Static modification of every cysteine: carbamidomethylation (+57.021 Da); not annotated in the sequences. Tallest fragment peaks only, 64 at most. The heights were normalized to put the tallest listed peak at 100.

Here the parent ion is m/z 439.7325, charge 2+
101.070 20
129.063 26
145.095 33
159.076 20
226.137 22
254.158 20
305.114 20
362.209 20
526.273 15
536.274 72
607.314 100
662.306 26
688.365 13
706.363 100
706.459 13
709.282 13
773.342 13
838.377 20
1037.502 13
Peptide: ATVASSSQK
Est. probability: 98%
PTMs: none | Molecular formula: C35H63N11O15 | Mass error: -0.1 ppm | Share of listed intensity explained: 65% | Cleavages seen: 4 of 8 | Neutral mass: 877.450 Da
Assigned peaks: 101.070 -> imm(Q) | 145.095 -> a2 | 159.076 -> internal AS | 362.209 -> y3 | 536.274 -> y5 | 607.314 -> y6 | 688.365 -> y7-H2O | 706.363 -> y7

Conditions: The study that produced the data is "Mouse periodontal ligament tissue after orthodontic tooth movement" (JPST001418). The analysed material came from Mus musculus. The study profiles the extracellular matrix proteome of mouse molar periodontal ligament and how it changes under mechanical loading. Orthodontic tooth movement was induced with a coil spring for 14 days, the contralateral molar served as control, and the mesial (compression) and distal (tension) sides of the ligament were laser-microdissected and analysed separately. Recorded for this sample: strain: C57BL/6J; material: periodontal ligament, distal side (tension); treatment: orthodontic tooth movement (Ni-Ti coil spring, 25 gf); time: 14 days. Cleavage enzyme: trypsin. The data come from TripleTOF 5600.